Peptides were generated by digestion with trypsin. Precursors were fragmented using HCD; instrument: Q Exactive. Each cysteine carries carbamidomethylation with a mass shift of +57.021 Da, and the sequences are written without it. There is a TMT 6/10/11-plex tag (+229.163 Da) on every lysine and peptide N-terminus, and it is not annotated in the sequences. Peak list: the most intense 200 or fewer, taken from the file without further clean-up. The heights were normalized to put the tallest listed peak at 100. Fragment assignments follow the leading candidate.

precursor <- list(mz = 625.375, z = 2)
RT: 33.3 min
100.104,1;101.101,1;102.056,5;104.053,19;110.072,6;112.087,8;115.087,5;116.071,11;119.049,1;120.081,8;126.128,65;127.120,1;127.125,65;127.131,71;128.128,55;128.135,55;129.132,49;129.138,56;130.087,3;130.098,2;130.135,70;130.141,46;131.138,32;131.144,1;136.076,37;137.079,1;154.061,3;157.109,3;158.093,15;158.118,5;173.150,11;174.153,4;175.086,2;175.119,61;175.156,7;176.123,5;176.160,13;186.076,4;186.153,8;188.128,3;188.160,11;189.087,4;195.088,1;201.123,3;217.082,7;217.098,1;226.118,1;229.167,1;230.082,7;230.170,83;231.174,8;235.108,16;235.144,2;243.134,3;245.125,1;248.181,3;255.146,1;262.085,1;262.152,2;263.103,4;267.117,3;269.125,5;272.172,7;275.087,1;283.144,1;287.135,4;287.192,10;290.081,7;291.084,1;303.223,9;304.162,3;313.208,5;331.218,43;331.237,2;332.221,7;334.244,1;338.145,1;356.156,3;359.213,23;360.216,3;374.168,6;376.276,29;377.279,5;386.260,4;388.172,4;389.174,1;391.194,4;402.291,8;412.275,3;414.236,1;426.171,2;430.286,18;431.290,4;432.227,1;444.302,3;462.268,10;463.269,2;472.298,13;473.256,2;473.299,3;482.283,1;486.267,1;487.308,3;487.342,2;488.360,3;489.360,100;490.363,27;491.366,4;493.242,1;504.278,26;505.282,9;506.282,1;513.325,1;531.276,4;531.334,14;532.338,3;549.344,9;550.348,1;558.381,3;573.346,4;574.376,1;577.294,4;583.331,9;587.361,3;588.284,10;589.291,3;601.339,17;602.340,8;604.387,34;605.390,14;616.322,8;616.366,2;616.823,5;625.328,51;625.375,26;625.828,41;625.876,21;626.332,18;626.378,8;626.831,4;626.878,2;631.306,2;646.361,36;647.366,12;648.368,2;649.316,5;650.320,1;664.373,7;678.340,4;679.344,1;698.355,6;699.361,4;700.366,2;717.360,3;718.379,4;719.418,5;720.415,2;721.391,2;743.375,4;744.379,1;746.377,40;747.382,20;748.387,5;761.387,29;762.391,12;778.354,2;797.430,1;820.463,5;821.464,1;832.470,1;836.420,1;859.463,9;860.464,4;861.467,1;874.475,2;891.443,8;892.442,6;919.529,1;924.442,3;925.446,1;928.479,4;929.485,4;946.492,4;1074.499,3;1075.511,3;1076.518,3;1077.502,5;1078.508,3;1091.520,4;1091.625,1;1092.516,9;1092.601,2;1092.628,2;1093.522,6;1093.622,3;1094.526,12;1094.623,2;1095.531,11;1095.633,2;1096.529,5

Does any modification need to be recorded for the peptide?
Negative.

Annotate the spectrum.
126.128 reporter ion
127.120 reporter ion
127.125 reporter ion
127.131 reporter ion
128.128 reporter ion
128.135 reporter ion
129.132 reporter ion
129.138 reporter ion
130.135 reporter ion
130.141 reporter ion
131.138 reporter ion
131.144 reporter ion
230.170 intact tag
231.174 intact tag+i
376.276 y1
377.279 y1+i
402.291 a2
412.275 b2-H2O
430.286 b2
431.290 b2+i
489.360 y2
490.363 y2+i
491.366 y2+2i
513.325 b3-H2O
531.334 b3
532.338 b3+i
587.361 y3-NH3
604.387 y3
605.390 y3+i
616.366 precursor-H2O²⁺
625.375 precursor²⁺
625.876 precursor²⁺+i
626.378 precursor²⁺+2i
626.878 precursor²⁺+3i
646.361 b4
647.366 b4+i
648.368 b4+2i
719.418 y4
720.415 y4+i
743.375 b5-H2O
744.379 b5-H2O+i
761.387 b5
762.391 b5+i
820.463 y5
821.464 y5+i
874.475 b6

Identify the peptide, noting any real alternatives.
LSTDDLK
Conf.: 0.95

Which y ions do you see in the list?
y1, y2, y3, y4 and y5.

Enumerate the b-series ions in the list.
b2, b3, b4, b5 and b6.

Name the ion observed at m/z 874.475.
m/z 874.475 represents b6, namely the first 6 residues (LSTDDL), charge 1+.

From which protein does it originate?
Sodium channel regulatory subunit beta-2 (Scn2b, Q56A07), residues 191 to 197.